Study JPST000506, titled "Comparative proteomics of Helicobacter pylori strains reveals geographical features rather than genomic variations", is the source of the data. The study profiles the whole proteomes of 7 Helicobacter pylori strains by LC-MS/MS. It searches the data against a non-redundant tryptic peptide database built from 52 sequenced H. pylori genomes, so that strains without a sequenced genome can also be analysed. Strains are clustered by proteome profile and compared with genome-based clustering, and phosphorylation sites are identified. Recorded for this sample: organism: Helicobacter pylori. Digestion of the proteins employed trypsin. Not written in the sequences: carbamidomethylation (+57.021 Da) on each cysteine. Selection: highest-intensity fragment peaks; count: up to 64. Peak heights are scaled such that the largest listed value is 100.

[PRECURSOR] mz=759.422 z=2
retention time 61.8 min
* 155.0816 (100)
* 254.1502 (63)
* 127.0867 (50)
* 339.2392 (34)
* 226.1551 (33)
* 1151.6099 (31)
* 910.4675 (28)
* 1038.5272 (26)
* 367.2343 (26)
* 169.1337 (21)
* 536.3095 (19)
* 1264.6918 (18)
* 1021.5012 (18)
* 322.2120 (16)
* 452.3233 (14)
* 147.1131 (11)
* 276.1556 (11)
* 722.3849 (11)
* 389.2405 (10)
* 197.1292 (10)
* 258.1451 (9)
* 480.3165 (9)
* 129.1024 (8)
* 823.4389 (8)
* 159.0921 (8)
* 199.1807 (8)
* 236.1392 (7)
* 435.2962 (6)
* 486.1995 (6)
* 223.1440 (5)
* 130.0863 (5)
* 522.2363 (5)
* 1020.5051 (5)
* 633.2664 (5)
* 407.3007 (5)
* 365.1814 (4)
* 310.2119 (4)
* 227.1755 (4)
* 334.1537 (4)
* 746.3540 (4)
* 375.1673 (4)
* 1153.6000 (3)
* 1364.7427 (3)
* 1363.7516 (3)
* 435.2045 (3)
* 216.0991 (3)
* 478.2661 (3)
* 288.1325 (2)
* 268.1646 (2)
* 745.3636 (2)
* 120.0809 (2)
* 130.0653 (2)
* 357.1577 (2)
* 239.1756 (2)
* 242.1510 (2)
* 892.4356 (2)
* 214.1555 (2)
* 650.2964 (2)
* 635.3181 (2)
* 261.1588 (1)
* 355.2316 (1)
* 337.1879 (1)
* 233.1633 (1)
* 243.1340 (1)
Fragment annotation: b2+ = 155.0816; b3+ = 254.1502; a2+ = 127.0867; a4+ = 339.2392; a3+ = 226.1551; y9+ = 1151.6099; y7+ = 910.4675; y8+ = 1038.5272; b4+ = 367.2343; int(PV-CO) = 169.1337; y4+ = 536.3095; y10+ = 1264.6918; y8-NH3+ = 1021.5012; a5+ = 452.3233; y1+ = 147.1131; y2+ = 276.1556; y5+ = 722.3849; y3+ = 389.2405; int(PV) = 197.1292; y2-H2O+ = 258.1451; b5+ = 480.3165; y1-H2O+ = 129.1024; y6+ = 823.4389; immonium W = 159.0921; int(LL-CO) = 199.1807; b3-H2O+ = 236.1392; y1-NH3+ = 130.0863; int(STWF) = 522.2363; int(PVL) = 310.2119; int(LL) = 227.1755; int(WF) = 334.1537; int(STW) = 375.1673; y11+ = 1363.7516; int(TWF) = 435.2045; int(QS) = 216.0991; int(TW) = 288.1325; immonium F = 120.0809; int(STW-H2O) = 357.1577; int(LQ) = 242.1510; int(LQ-CO) = 214.1555; int(FL) = 261.1588; int(LLQ) = 355.2316; int(FL-CO) = 233.1633; int(LE) = 243.1340
ID: GPVLLQSTWFLEK - firm
Mods: none
Explained intensity: 89%
Bonds covered: 11 of 12
Organism: Helicobacter pylori
Neutral mass: 1516.829 Da
Stretches of unproven order: G1-P2